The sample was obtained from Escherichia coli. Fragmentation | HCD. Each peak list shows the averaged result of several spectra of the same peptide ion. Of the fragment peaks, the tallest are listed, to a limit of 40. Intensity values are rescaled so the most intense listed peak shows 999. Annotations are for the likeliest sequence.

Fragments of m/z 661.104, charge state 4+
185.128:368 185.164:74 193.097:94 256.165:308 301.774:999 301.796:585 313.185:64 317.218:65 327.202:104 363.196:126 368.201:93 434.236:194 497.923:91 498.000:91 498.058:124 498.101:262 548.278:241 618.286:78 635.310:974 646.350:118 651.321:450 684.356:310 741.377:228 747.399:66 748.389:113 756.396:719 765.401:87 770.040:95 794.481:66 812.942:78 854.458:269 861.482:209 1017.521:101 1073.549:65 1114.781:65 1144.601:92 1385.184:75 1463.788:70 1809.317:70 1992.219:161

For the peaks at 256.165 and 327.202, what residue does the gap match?
Between the peaks lies a gap of 71.037, matching alanine (A), for which the residue mass is 71.037.

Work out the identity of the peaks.
635.31 y6, 756.40 y14++, 651.32 internal PNRAPD, 185.13 b2, 684.36 b7, 256.17 b3, 854.46 b9, 548.28 y5, 861.48 y8, 434.24 y4, 363.20 y3, 748.39 y7, 327.20 b4, 1017.52 b10, 368.20 internal PNR, 1144.60 y11, 618.29 y6-NH3, 812.94 y15++, 747.40 y14-H2O++, 1073.55 y10

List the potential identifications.
IAAALDELGYIPNRAPDILSNATSR - 0.99

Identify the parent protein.
HTH-type transcriptional regulator GntR (gntR, P0ACP5), residues 40 to 64.

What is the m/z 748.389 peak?
It is y7 at m/z 748.389: the last 7 residues (LSNATSR), charge 1+.